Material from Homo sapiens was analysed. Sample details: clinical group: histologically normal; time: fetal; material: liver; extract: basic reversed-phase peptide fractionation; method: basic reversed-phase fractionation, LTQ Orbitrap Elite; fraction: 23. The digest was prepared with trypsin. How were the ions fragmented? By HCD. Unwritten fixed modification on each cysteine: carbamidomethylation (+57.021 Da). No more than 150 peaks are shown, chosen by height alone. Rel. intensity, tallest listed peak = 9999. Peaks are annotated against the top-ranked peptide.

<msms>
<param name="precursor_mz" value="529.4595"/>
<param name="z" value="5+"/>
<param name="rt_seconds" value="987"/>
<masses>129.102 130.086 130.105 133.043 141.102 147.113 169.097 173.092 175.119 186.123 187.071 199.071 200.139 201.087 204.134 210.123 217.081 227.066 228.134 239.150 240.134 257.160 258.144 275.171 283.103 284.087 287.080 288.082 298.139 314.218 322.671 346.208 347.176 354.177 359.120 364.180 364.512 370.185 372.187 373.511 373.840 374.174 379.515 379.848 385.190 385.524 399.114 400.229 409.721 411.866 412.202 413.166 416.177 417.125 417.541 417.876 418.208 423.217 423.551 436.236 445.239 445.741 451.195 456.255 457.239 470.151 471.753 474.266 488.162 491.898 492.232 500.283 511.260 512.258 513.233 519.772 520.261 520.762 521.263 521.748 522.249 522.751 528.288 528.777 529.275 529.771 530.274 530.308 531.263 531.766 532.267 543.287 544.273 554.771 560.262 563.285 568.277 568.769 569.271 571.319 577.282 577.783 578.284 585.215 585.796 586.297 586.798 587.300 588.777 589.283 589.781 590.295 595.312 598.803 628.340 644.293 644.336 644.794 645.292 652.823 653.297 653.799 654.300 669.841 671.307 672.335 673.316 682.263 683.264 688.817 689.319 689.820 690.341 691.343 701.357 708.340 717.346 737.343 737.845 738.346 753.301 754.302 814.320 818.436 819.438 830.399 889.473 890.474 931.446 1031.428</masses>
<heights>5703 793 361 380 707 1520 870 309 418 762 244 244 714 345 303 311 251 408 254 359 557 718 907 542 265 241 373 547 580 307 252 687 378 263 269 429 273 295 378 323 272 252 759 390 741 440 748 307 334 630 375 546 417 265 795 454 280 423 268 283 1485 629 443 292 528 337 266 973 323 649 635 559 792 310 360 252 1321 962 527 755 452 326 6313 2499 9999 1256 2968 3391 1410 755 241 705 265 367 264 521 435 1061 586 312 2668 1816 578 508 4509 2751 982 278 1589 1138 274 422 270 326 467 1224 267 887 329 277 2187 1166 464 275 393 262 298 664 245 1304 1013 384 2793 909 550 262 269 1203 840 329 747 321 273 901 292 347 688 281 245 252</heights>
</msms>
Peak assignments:
- 147.11: y1
- 275.17: y2
- 346.21: y3
- 474.27: y4
- 690.34: y6
- 818.44: y7
- 409.72: y7^2+
- 889.47: y8
- 445.24: y8^2+
- 531.26: y10^2+
- 588.78: y11^2+
- 653.30: y12^2+
- 688.82: y13^2+
- 737.34: y14^2+
- 491.90: y14^3+
- 186.12: b2
- 314.22: b3
- 500.28: b5
- 571.32: b6
- 628.34: b7
- 471.75: b10^2+
- 585.80: b12^2+
- 423.22: b13^3+
- 669.84: b14^2+
- 129.10: y1-H2O
- 130.09: y1-NH3
- 257.16: y2-H2O
- 258.14: y2-NH3
- 456.26: y4-H2O
- 457.24: y4-NH3
- 672.34: y6-H2O
- 673.32: y6-NH3
- 436.24: y8-H2O^2+
- 644.29: y12-H2O^2+
- 169.10: b2-NH3
- 519.77: b11-H2O^2+
- 520.26: b11-NH3^2+
- 577.28: b12-NH3^2+
- 173.09: internal-AE-CO
- 187.07: internal-AD
- 199.07: internal-TD-H2O
- 200.14: internal-KA
- 201.09: internal-AE
- 217.08: internal-TD
- 288.08: internal-N(deam)GD
- 298.14: internal-PAE
- 359.12: internal-N(deam)GDA
- 372.19: internal-GKAD
- 413.17: internal-PAEN(deam)
- 416.18: internal-TDQA
- 417.13: internal-EN(deam)GD
- 585.22: internal-PAEN(deam)GD
- 130.11: y1-H2O iso1
- 423.55: b13^3+ iso1
- 445.74: y8^2+ iso1
- 492.23: y14^3+ iso1
- 520.76: b11-NH3^2+ iso1
- 521.26: b11-NH3^2+ iso2
- 531.77: y10^2+ iso1
- 532.27: y10^2+ iso2
- 577.78: b12-NH3^2+ iso1
- 578.28: b12-NH3^2+ iso2
- 586.30: b12^2+ iso1
- 586.80: b12^2+ iso2
- 587.30: b12^2+ iso3
- 589.28: y11^2+ iso1
- 589.78: y11^2+ iso2
- 644.79: y12-H2O^2+ iso1
- 645.29: y12-H2O^2+ iso2
- 653.80: y12^2+ iso1
- 654.30: y12^2+ iso2
- 689.32: y13^2+ iso1
- 689.82: y13^2+ iso2
- 691.34: y6 iso1
- 737.85: y14^2+ iso1
- 738.35: y14^2+ iso2
- 819.44: y7 iso1
- 890.47: y8 iso1
Leading candidate: KGKADAGKEGNNPAEN(deam)GDAKTDQAQK
Match probability: 0.99
Chemical formula: C106H175N35O44; Mass error: +3.0 ppm; Bond coverage: 18 of 25; Protein: Non-histone chromosomal protein HMG-17 (HMGN2, P05204); Organism: Homo sapiens; Measured neutral mass: 2642.261 Da